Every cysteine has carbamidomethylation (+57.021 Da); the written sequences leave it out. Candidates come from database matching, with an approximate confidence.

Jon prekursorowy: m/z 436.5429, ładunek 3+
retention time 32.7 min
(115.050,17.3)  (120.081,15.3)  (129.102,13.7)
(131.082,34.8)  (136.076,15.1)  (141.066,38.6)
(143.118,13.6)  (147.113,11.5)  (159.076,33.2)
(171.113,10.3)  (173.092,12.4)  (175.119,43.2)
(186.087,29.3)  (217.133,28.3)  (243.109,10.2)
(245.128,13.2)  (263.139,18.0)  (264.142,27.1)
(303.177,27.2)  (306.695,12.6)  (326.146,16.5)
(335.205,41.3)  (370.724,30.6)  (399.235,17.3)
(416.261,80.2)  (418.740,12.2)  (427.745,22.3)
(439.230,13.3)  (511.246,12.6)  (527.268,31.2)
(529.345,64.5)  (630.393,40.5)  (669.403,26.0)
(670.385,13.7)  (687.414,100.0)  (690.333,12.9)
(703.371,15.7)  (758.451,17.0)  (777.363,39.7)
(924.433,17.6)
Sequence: SAQPFSYGSAHR (prob. 0.99)
Elemental formula: C57H82N18O18 | Calculated monoisotopic mass: 1306.6054 Da | Matched intensity: 28% | Bond coverage: 7 of 11 | Source protein: WW domain (A0A0F7SG57) | Organism: Phaffia rhodozyma | Stretches of unproven order: S1-A2, G8-H11
Ions assigned: 175.12 [y1]; 527.27 [y5]; 690.33 [y6]; 777.36 [y7]; 924.43 [y8]; 511.25 [y9^2]; 159.08 [b2]; 141.07 [b2-18]; 131.08 [a2]; 120.08 [Imm-F]; 136.08 [Imm-Y]

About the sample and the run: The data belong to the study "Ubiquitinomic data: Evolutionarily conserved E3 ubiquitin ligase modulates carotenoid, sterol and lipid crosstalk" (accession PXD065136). Derived from Phaffia rhodozyma. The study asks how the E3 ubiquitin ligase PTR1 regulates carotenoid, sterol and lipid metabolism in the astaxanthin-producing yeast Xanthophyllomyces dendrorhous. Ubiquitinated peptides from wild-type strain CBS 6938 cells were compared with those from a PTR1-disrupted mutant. Conditions of this sample: strain: CBS 6938; genotype: wild type; material: cells; time: 12 h culture; extract: K-ε-GG ubiquitin remnant peptide enrichment. The digest was prepared with trypsin. The measurements used Q Exactive HF-X as the mass spectrometer and HCD for fragmentation.